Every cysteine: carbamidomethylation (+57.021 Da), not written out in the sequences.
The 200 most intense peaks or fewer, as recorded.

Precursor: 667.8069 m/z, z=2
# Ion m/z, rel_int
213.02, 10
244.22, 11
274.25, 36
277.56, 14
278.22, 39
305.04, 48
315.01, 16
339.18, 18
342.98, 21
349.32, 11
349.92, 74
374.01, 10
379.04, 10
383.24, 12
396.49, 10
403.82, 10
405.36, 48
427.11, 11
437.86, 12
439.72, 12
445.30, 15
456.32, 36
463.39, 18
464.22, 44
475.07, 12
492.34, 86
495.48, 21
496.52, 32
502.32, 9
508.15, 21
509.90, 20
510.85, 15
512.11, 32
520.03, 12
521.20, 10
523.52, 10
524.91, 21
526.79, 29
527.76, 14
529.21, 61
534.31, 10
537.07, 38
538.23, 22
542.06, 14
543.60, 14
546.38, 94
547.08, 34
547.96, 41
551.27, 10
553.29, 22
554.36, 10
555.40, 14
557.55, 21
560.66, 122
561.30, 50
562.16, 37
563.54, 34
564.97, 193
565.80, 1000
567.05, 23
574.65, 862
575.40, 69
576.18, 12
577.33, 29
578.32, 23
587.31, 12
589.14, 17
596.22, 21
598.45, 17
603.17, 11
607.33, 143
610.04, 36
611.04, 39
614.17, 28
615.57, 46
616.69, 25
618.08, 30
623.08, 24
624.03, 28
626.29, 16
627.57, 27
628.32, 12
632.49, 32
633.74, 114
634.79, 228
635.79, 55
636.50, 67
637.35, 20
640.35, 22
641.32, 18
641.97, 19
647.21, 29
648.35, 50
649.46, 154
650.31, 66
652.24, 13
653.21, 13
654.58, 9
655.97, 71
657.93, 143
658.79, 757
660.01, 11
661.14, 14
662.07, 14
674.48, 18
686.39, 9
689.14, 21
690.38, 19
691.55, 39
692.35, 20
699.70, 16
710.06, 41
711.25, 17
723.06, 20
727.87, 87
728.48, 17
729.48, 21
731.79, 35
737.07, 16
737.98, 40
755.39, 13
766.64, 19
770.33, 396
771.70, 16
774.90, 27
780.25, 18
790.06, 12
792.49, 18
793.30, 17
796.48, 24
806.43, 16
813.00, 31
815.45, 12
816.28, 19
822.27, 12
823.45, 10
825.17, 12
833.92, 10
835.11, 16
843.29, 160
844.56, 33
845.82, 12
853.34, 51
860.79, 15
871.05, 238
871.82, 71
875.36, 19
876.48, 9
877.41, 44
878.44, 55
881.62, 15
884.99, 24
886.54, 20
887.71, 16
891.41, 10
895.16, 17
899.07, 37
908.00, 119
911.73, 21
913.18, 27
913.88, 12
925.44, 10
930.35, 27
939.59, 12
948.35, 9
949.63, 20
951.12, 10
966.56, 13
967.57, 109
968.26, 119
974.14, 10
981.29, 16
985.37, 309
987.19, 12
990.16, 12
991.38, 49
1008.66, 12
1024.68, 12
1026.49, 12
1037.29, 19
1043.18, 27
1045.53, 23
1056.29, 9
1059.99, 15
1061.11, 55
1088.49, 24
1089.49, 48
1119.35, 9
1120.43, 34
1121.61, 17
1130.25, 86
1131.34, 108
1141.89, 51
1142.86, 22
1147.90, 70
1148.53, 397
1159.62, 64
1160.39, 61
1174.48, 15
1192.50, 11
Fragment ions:
ion	m/z
y2+	274.25
b4+	464.22
y4+	492.34
b5+	564.97
y9-H2O++	565.80
y9++	574.65
y5+	607.33
precursor-H2O++	658.79
y6+	770.33
b7+	843.29
y7-H2O+	853.34
y7+	871.05
b8+	930.35
y8-NH3+	968.26
y8+	985.37
y9-NH3+	1131.34
y9+	1148.53
Sequences that fit:
  SVYNTYDSMVR [firm, 99%]
Modifications: none; Formula: C57H87N15O20S; Explained intensity: 48%; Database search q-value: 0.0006; Neutral mass: 1333.599 Da; Order not shown by the fragments: S1-V2, V10-R11

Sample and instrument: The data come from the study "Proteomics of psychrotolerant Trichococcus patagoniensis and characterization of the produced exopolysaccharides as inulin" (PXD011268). The material is from Trichococcus patagoniensis. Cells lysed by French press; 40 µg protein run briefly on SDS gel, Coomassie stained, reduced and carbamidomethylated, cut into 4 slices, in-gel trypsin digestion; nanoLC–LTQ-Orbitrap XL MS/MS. The sample: strain: DSM 18806T; material: cells; treatment: growth at 30 °C; extract: French press lysate, in-gel tryptic digest; fraction: gel slice d. The digest was prepared with trypsin. Fragmentation by CID. Expect fragment mass errors of up to 0.5 m/z.